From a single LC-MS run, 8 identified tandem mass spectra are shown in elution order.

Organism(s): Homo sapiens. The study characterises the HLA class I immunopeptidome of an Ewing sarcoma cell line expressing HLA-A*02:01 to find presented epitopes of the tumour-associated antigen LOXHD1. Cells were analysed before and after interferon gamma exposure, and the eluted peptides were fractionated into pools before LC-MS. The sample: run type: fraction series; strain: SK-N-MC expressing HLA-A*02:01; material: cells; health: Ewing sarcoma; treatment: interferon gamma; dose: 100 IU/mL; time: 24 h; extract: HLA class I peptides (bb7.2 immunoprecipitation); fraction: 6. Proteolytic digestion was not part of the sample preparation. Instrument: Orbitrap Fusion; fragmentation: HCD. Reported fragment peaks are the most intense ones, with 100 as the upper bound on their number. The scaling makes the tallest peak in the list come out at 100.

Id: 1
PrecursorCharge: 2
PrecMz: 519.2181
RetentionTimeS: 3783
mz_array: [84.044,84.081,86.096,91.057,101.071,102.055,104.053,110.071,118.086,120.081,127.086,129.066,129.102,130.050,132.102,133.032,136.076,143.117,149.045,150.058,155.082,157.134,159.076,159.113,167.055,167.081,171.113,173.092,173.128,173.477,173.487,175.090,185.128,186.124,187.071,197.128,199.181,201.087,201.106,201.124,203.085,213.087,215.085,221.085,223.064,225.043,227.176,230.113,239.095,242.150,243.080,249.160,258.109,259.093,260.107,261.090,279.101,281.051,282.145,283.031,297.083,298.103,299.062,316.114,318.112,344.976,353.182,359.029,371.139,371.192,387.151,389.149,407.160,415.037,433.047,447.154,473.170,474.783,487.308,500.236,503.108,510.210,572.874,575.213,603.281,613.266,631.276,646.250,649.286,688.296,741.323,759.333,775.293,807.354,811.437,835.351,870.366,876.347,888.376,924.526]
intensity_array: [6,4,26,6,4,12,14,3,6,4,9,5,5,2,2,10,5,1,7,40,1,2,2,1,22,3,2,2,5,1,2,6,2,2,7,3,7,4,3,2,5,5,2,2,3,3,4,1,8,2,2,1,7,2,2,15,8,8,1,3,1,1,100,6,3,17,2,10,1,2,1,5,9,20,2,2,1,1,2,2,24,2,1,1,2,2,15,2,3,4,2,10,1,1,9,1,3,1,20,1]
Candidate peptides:
1. AMGEEIGAEM [0.99]
Residues whose order the peaks leave open: A1-M2, E5-I6
Fragment ions: y1 at 150.058 | y2 at 279.101 | y4 at 407.160 | y6 at 649.286 | y8 at 835.351 | b2 at 203.085 | b3 at 260.107 | b4 at 389.149 | b6 at 631.276 | b7 at 688.296 | b8 at 759.333 | b9 at 888.376 | y2-H2O at 261.090 | b4-H2O at 371.139 | b6-H2O at 613.266 | b8-H2O at 741.323 | b9-H2O at 870.366 | a2 at 175.090 | a6 at 603.281 | prec-H2O++ at 510.210 | IGA internal at 242.150 | GAE internal at 258.109 | GEE-H2O internal at 298.103 | GEE internal at 316.114 | MGE internal at 318.112 | EIGA internal at 371.192 | MGEE internal at 447.154 | immonium E-H2O at 84.044 | immonium L/I at 86.096 | immonium E at 102.055 | immonium M at 104.053

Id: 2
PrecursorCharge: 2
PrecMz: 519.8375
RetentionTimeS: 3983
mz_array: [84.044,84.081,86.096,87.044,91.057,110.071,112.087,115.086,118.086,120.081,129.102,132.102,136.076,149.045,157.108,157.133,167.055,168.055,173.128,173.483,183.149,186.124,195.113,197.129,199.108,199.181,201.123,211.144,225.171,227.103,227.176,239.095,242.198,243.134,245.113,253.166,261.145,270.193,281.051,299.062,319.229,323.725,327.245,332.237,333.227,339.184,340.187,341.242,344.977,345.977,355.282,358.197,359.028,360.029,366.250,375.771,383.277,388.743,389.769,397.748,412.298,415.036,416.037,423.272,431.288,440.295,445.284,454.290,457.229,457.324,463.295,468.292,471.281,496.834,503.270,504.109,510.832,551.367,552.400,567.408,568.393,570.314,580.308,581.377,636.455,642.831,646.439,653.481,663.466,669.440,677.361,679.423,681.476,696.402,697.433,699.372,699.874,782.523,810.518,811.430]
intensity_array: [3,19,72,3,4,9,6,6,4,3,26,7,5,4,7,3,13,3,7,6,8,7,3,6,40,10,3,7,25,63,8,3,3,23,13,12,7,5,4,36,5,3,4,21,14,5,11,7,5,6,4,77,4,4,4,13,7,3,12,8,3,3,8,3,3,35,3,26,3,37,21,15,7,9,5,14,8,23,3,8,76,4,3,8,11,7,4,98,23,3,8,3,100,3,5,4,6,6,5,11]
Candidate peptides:
1. RLLGKLPEL [0.99]
Residues whose order the peaks leave open: R1-L2
Fragment ions: y1 at 132.102 | y2 at 261.145 | y3 at 358.197 | y4 at 471.281 | b2 at 270.193 | b3 at 383.277 | b4 at 440.295 | b5 at 568.393 | b6 at 681.476 | b6++ at 341.242 | b7++ at 389.769 | b8++ at 454.290 | y2-H2O at 243.134 | y3-H2O at 340.187 | b2-NH3 at 253.166 | b3-NH3 at 366.250 | b4-NH3 at 423.272 | b5-NH3 at 551.367 | b6-H2O at 663.466 | b6-H2O++ at 332.237 | b8-H2O++ at 445.284 | a2 at 242.198 | a3 at 355.282 | a6 at 653.481 | prec-H2O++ at 510.832 | LP-CO internal at 183.149 | GK internal at 186.124 | PE-CO internal at 199.108 | LL-CO internal at 199.181 | LP internal at 211.144 | PE internal at 227.103 | LL internal at 227.176 | immonium E-H2O at 84.044 | immonium K-NH3 at 84.081 | immonium L/I at 86.096 | immonium R-NH3 at 112.087

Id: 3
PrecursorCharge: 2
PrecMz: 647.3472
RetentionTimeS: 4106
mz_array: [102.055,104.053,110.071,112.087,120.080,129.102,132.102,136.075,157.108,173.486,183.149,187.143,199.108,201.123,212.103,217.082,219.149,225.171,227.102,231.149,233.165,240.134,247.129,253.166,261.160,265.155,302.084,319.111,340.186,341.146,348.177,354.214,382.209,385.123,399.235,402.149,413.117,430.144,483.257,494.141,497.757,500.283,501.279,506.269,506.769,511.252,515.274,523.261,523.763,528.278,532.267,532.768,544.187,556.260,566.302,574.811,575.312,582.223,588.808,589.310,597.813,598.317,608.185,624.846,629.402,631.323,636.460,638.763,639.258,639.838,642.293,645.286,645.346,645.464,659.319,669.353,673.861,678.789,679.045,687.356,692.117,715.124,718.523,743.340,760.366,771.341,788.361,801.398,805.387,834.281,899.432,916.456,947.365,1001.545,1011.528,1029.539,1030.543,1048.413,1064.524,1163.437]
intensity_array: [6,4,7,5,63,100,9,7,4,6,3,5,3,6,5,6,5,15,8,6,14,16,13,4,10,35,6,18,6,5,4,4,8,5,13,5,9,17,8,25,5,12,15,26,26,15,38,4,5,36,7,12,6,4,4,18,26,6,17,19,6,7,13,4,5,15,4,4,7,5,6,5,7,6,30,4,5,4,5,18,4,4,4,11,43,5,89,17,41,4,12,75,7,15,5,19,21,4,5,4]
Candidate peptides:
1. RLEEMEKIFV [0.99]
Residues whose order the peaks leave open: R1-E3
Fragment ions: y2 at 265.155 | b3 at 399.235 | b4 at 528.278 | b5 at 659.319 | b6 at 788.361 | b7 at 916.456 | b8 at 1029.539 | b8++ at 515.274 | b9++ at 588.808 | b2-NH3 at 253.166 | b3-NH3 at 382.209 | b4-NH3 at 511.252 | b5-NH3 at 642.293 | b6-NH3 at 771.341 | b7-NH3 at 899.432 | b8-H2O at 1011.528 | b8-H2O++ at 506.269 | a4 at 500.283 | a5 at 631.323 | a6 at 760.366 | a8 at 1001.545 | immonium E at 102.055 | immonium M at 104.053 | immonium R-NH3 at 112.087 | immonium F at 120.080 | b8-H2O++ isotope at 506.769 | b9++ isotope at 589.310 | b8 isotope at 1030.543

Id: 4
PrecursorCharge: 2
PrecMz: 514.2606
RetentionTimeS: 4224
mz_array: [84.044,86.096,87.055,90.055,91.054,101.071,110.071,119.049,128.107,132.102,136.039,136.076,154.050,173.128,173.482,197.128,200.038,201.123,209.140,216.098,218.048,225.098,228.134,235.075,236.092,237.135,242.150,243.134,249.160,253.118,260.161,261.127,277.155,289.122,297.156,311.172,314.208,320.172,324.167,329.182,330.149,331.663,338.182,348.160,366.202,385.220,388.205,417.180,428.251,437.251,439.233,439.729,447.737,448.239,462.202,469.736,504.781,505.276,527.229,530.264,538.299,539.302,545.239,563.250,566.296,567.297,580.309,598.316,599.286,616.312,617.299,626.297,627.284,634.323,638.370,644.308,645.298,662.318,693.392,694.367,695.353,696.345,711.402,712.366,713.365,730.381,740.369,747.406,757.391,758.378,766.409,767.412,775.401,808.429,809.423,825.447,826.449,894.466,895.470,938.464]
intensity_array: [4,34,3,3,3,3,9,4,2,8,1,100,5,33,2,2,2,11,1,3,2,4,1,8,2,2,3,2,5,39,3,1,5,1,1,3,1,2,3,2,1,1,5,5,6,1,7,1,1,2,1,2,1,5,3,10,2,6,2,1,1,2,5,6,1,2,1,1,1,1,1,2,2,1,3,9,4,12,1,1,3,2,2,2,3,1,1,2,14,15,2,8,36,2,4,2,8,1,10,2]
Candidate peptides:
1. SM[+15.9949]LNTVLYA [0.99]
Residues whose order the peaks leave open: S1-M2
Fragment ions: y1 at 90.055 | y2 at 253.118 | y3 at 366.202 | b2 at 235.075 | b3 at 348.160 | b4 at 462.202 | b5 at 563.250 | b6 at 662.318 | b7 at 775.401 | b8 at 938.464 | b3-H2O at 330.149 | b5-H2O at 545.239 | b6-CH4SO at 598.316 | b6-H2O at 644.308 | b6-NH3 at 645.298 | b7-CH4SO at 711.402 | b7-H2O at 757.391 | b7-NH3 at 758.378 | a6 at 634.323 | a7 at 747.406 | NT internal at 216.098 | LN internal at 228.134 | LY-CO internal at 249.160 | M[+15.9949]L internal at 261.127 | LY internal at 277.155 | LNT-H2O internal at 311.172 | LNT internal at 329.182 | LNTV internal at 428.251 | immonium L/I at 86.096 | immonium N at 87.055 | immonium Y at 136.076
Probable co-eluting peptide: SLLSHVEQL [z=2] - y1 at 132.102 | b2 at 201.123 | y2 at 260.161 | b3 at 314.208 | b5 at 538.299 | y6 at 712.366 | b7 at 766.409 | y7 at 825.447 | b8 at 894.466

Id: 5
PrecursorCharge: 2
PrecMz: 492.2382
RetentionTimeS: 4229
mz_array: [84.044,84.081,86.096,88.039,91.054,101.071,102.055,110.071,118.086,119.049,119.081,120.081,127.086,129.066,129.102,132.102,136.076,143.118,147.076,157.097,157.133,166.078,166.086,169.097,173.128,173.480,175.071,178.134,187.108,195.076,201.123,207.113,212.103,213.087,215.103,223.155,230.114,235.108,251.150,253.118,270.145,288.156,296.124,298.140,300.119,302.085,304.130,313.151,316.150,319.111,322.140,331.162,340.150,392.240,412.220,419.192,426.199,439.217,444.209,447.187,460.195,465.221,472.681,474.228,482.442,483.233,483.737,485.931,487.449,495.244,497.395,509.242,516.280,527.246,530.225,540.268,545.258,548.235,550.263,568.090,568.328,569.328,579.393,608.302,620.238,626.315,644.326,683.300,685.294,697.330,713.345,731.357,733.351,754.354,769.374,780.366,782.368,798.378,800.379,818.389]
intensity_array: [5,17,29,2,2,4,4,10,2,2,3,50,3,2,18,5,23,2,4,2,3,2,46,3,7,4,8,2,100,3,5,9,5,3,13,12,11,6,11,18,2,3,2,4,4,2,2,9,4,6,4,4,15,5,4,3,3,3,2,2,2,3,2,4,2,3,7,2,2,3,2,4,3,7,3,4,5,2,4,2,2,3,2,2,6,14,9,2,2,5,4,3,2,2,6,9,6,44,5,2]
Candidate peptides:
1. DVTQTVSSF [0.99]
Residues whose order the peaks leave open: D1-V2
Fragment ions: y1 at 166.086 | y2 at 253.118 | y3 at 340.150 | y4 at 439.217 | y5 at 540.268 | y7 at 769.374 | b2 at 215.103 | b3 at 316.150 | b4 at 444.209 | b5 at 545.258 | b6 at 644.326 | b7 at 731.357 | b8 at 818.389 | y2-H2O at 235.108 | y3-H2O at 322.140 | b3-H2O at 298.140 | b4-H2O at 426.199 | b5-H2O at 527.246 | b6-H2O at 626.315 | b7-H2O at 713.345 | b8-H2O at 800.379 | a1 at 88.039 | a2 at 187.108 | a3 at 288.156 | prec-H2O++ at 483.233 | SS-CO internal at 147.076 | VT-CO internal at 173.128 | SS internal at 175.071 | VT internal at 201.123 | TQ-H2O internal at 212.103 | TQ internal at 230.114 | TQT-H2O internal at 313.151 | TQT internal at 331.162 | immonium Q-NH3 at 84.044 | immonium Q at 101.071 | immonium F at 120.081

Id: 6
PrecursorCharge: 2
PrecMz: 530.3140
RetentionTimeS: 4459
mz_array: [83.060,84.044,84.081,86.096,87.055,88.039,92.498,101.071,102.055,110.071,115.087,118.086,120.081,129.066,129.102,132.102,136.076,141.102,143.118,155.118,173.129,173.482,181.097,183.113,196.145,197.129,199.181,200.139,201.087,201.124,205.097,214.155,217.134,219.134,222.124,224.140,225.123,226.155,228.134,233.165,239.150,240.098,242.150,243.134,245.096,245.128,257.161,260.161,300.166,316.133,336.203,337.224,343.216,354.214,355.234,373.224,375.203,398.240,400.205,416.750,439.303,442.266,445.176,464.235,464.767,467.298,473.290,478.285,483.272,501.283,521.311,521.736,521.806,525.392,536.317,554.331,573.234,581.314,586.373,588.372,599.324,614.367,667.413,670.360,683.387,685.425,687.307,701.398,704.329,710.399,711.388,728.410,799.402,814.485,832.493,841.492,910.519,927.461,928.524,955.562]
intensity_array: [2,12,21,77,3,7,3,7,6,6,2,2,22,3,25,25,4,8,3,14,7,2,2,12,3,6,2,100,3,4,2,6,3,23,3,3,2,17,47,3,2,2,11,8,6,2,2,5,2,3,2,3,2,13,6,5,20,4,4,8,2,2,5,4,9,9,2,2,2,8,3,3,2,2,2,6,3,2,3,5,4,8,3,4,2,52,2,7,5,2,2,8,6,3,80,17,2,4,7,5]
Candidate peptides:
1. NIFPKQISL [0.99]
Residues whose order the peaks leave open: K5-Q6
Fragment ions: y1 at 132.102 | y2 at 219.134 | y5 at 588.372 | y6 at 685.425 | y6++ at 343.216 | y7 at 832.493 | y7++ at 416.750 | y8++ at 473.290 | b2 at 228.134 | b3 at 375.203 | b6 at 728.410 | b7 at 841.492 | b8 at 928.524 | b8++ at 464.767 | y2-H2O at 201.124 | y4-H2O at 442.266 | y6-H2O at 667.413 | y7-H2O at 814.485 | b6-H2O at 710.399 | b6-NH3 at 711.388 | b8-H2O at 910.519 | a1 at 87.055 | a2 at 200.139 | prec-H2O++ at 521.311 | prec-NH3++ at 521.806 | QI-CO internal at 214.155 | FP-CO internal at 217.134 | PK internal at 226.155 | QI internal at 242.150 | FP internal at 245.128 | KQ internal at 257.161 | PKQ internal at 354.214 | FPK internal at 373.224 | PKQI internal at 467.298 | FPKQ internal at 501.283 | PKQIS internal at 554.331 | immonium Q-NH3 at 84.044 | immonium K-NH3 at 84.081 | immonium L/I at 86.096 | immonium Q at 101.071 | immonium F at 120.081

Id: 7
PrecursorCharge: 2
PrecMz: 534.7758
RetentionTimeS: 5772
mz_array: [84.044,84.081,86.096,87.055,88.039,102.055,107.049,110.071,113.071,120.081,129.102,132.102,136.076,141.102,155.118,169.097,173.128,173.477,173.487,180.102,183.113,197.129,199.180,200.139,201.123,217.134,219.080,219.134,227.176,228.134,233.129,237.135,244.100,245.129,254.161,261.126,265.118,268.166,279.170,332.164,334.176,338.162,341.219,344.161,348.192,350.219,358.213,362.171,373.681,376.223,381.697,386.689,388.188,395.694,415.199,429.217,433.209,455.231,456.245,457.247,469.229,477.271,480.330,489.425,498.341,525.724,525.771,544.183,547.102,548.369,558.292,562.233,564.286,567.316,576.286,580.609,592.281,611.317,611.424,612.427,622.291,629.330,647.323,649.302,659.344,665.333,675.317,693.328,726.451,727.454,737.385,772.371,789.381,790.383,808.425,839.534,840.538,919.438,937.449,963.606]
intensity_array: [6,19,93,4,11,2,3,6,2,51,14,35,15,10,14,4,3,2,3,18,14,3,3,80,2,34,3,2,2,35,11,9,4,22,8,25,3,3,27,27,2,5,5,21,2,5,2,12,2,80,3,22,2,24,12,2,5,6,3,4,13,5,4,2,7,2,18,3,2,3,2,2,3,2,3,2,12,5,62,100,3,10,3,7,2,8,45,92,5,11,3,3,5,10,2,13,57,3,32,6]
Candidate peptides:
1. LM[+15.9949]APYTPFL [0.99]
Residues whose order the peaks leave open: L1-M2
Fragment ions: y1 at 132.102 | y2 at 279.170 | y3 at 376.223 | y4 at 477.271 | y6 at 737.385 | y7 at 808.425 | b2 at 261.126 | b3 at 332.164 | b4 at 429.217 | b5 at 592.281 | b6 at 693.328 | b7 at 790.383 | b8 at 937.449 | y3-H2O at 358.213 | b2-CH4SO at 197.129 | b3-CH4SO at 268.166 | b6-CH4SO at 629.330 | b6-H2O at 675.317 | b7-H2O at 772.371 | b8-H2O at 919.438 | a2 at 233.129 | a5 at 564.286 | a6 at 665.333 | prec-H2O++ at 525.771 | AP-CO internal at 141.102 | AP internal at 169.097 | PF-CO internal at 217.134 | M[+15.9949]A internal at 219.080 | PF internal at 245.129 | YT internal at 265.118 | PYT-H2O internal at 344.161 | PYT internal at 362.171 | APYT internal at 433.209 | immonium L/I at 86.096 | immonium F at 120.081 | immonium Y at 136.076

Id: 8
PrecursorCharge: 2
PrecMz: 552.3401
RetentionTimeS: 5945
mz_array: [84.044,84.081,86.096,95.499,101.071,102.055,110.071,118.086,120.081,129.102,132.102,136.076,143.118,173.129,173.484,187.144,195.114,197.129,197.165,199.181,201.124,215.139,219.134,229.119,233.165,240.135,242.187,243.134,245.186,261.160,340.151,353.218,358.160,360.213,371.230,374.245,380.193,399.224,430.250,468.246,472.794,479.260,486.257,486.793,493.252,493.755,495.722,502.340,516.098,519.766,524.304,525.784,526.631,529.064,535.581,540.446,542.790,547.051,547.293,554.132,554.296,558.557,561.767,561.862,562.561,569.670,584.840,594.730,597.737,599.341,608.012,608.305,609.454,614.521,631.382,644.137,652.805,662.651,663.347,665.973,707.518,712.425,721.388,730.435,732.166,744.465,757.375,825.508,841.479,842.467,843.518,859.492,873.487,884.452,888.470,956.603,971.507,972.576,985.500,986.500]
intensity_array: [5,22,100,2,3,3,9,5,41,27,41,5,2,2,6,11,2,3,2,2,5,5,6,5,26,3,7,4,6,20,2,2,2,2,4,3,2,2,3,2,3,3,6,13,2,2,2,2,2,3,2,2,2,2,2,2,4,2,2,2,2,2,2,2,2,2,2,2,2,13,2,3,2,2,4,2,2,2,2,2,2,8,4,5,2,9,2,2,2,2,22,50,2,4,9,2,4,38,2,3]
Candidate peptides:
1. FLLKELDIL [0.99]
Residues whose order the peaks leave open: none
Fragment ions: y1 at 132.102 | y2 at 245.186 | y3 at 360.213 | y6 at 730.435 | y7 at 843.518 | y8 at 956.603 | b2 at 261.160 | b3 at 374.245 | b4 at 502.340 | b5 at 631.382 | b6 at 744.465 | b7 at 859.492 | b7++ at 430.250 | b8 at 972.576 | b8++ at 486.793 | y6-H2O at 712.425 | y7-H2O at 825.508 | b7-H2O at 841.479 | b7-NH3 at 842.467 | a2 at 233.165 | LD-CO internal at 201.124 | EL-CO internal at 215.139 | LD internal at 229.119 | LK internal at 242.187 | EL internal at 243.134 | ELD-H2O internal at 340.151 | LKE-H2O internal at 353.218 | ELD internal at 358.160 | LKE internal at 371.230 | KELD internal at 486.257 | immonium E-H2O at 84.044 | immonium K-NH3 at 84.081 | immonium L/I at 86.096 | immonium E at 102.055 | immonium F at 120.081